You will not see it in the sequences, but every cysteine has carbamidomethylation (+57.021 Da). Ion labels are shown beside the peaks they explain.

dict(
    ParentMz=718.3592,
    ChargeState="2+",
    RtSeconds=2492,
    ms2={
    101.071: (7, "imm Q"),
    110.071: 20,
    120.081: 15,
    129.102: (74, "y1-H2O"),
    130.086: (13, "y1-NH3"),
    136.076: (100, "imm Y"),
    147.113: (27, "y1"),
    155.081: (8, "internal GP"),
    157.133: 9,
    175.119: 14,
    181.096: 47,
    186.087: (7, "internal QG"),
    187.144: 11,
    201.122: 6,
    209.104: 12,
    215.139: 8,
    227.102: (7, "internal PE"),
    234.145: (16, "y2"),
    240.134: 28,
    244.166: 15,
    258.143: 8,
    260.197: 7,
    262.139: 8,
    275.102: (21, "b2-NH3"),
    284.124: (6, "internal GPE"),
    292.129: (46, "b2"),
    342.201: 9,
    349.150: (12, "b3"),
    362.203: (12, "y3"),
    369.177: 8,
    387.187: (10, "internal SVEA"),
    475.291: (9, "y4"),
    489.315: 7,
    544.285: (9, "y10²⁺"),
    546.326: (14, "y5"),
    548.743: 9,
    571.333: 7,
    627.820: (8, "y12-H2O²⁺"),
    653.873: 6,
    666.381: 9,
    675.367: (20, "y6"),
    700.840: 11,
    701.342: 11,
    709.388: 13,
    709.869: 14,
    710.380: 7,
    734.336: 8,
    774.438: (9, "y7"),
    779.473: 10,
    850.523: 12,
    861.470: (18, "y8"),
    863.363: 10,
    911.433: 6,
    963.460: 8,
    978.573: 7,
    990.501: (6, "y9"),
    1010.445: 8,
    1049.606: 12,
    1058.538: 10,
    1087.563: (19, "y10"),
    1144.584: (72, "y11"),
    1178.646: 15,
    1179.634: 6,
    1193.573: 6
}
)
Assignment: YQGPESVEALQSK
Probability: 0.99
Could also be: none
Modified residues: none
Elemental formula: C62H98N16O23
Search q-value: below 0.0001
Observed mass: 1434.704 Da

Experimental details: The sample originates from Nasonia vitripennis. Protease used: trypsin. What were the spectra measured on? Q Exactive HF.